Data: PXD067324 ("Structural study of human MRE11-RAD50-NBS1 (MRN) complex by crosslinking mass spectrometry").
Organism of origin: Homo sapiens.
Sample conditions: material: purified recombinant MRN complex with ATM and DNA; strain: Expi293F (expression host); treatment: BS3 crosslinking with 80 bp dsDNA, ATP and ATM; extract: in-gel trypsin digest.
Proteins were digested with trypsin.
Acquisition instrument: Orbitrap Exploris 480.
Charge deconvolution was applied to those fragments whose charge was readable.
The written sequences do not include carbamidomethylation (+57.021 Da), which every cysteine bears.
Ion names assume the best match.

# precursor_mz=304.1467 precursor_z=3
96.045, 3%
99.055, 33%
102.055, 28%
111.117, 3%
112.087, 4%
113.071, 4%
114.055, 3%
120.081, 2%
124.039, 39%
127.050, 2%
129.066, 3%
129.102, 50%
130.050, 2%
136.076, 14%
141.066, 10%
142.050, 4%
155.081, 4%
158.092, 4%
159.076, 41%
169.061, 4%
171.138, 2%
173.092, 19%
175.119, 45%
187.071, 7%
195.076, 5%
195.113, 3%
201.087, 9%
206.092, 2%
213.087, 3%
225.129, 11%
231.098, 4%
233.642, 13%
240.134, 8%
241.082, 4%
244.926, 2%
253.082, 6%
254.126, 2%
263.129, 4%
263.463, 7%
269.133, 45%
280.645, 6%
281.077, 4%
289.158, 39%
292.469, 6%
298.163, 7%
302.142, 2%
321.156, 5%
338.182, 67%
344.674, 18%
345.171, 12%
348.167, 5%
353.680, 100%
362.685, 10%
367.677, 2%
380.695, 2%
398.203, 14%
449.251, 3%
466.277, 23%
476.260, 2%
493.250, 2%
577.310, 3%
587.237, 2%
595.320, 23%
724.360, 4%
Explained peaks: 175.12 y1, 338.18 y2, 466.28 y3, 233.64 y3²⁺, 595.32 y4, 298.16 y4²⁺, 724.36 y5, 362.69 y5²⁺, 398.20 y6²⁺, 187.07 b2, 158.09 y1-NH3, 321.16 y2-NH3, 449.25 y3-NH3, 225.13 y3-NH3²⁺, 577.31 y4-H2O, 289.16 y4-H2O²⁺, 353.68 y5-H2O²⁺, 169.06 b2-H2O, 159.08 a2, 173.09 int. AE-CO, 201.09 int. AE, 102.06 E immonium, 112.09 R-NH3 immonium, 136.08 Y immonium
Interpretation: DAEEKYR
Certainty: secure
Modifications: none
Chemical formula: C38H59N11O15
Calculated mass: 909.4192 Da
Intensity explained: 61%
Backbone bonds with an ion: 6 of 6
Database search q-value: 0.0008
Protein match: DNA repair protein RAD50 (RAD50, Q92878)
Position in protein: 1099-1105
Species: Homo sapiens
Precursor neutral mass: 909.418 Da
Stretches of unproven order: none